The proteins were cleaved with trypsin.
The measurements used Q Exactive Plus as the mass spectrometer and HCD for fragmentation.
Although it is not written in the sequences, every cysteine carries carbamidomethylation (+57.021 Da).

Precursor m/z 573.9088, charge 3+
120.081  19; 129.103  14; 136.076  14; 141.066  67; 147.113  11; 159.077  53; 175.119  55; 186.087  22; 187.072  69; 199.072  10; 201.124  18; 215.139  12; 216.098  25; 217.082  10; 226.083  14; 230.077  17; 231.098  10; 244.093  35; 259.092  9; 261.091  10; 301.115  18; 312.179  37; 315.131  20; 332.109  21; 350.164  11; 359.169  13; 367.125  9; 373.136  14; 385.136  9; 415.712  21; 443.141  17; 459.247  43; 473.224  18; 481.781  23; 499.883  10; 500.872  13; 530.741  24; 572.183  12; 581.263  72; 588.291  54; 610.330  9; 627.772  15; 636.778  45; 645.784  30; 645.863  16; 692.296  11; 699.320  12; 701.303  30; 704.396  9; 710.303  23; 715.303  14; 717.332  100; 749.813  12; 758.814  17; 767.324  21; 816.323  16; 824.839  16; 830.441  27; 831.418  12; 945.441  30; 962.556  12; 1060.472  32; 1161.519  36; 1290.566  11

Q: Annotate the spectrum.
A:
175.119,y_1
312.179,y_2
459.247,y_3
588.291,y_4
717.332,y_5
359.169,y_5^2
415.712,y_6^2
945.441,y_7
473.224,y_7^2
1060.472,y_8
530.741,y_8^2
1161.519,y_9
581.263,y_9^2
1290.566,y_10
645.784,y_10^2
710.303,y_11^2
767.324,y_12^2
824.839,y_13^2
187.072,b_2
301.115,b_3
699.320,y_5-H2O
350.164,y_5-H2O^2
636.778,y_10-H2O^2
701.303,y_11-H2O^2
758.814,y_12-NH3^2
816.323,y_13-NH3^2
159.077,a_2
199.072,int(TD-H2O)
216.098,int(NE-CO)
217.082,int(TD)
226.083,int(NE-H2O)
230.077,int(DN)
231.098,int(ET)
244.093,int(NE)
259.092,int(EE)
332.109,int(TDD)
373.136,int(NEE)
120.081,imm(F)

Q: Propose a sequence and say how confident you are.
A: ADNEETDDIEEFHR, confident, 99%

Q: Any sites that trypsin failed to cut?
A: No, none.

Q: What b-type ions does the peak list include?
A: b2 and b3.

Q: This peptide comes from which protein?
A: Uncharacterized protein (WBGene00111438, A0A454XUG5, Pristionchus pacificus), residues 1546 to 1559.

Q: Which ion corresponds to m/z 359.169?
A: The identity of the m/z 359.169 peak is y_5^2: the last 5 residues (EEFHR), charge 2+.